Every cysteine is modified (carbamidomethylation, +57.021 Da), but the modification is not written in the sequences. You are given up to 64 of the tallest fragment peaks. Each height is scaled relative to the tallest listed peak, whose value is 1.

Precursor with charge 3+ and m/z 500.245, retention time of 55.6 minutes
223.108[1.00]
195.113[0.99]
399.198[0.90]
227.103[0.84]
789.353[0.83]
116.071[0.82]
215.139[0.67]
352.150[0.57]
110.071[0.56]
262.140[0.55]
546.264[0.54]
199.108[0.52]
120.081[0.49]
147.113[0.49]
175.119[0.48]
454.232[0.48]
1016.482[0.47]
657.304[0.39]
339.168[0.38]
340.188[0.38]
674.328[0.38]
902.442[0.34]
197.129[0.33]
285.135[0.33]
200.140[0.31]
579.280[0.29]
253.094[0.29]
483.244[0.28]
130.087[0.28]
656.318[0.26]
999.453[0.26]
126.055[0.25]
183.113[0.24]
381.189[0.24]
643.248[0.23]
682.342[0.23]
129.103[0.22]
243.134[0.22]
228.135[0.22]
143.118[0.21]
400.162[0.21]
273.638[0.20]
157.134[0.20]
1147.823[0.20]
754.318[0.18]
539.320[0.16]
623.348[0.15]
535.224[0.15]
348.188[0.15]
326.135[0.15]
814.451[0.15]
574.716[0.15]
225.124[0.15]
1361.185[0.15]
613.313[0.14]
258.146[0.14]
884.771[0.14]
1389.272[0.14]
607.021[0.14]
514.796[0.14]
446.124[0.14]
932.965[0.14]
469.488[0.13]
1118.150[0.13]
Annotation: b2-H2O at 223.108, y3 at 399.198, internal PE at 227.103, y6 at 789.353, a1 at 116.071, internal EL-CO at 215.139, b3-H2O at 352.150, Imm-H at 110.071, y2 at 262.140, y4 at 546.264, internal PE-CO at 199.108, Imm-F at 120.081, y1 at 147.113, internal PELN at 454.232, y8 at 1016.482, y5-NH3 at 657.304, internal PEL at 340.188, y5 at 674.328, y7 at 902.442, internal FH at 285.135, internal LN-CO at 200.140, b5-H2O at 579.280, internal HD at 253.094, b4 at 483.244, y1-NH3 at 130.087, y5-H2O at 656.318, y8-NH3 at 999.453, y3-H2O at 381.189, internal PELNLD at 682.342, y1-H2O at 129.103, internal EL at 243.134, internal LN at 228.135, internal FHD at 400.162, y4++ at 273.638, internal EL-H2O at 225.124
Candidates, best first: {"(ac)-TPELNLDQFHDK": "very high"}
Modifications: acetylation on the N-terminus
Molecular formula: C66H99N17O23
Theoretical neutral mass: 1497.7100 Da
Share of listed intensity explained: 71%
Protein: Calnexin (CANX, P27824)
Protein's organism: Homo sapiens

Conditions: Species: Homo sapiens. The sample: clinical group: histologically normal; time: adult; material: testis; extract: SDS-PAGE gel protein fractionation; method: gel fractionation, LTQ Orbitrap Elite; fraction: 09. For digestion, trypsin was used. Ions fragmented via HCD.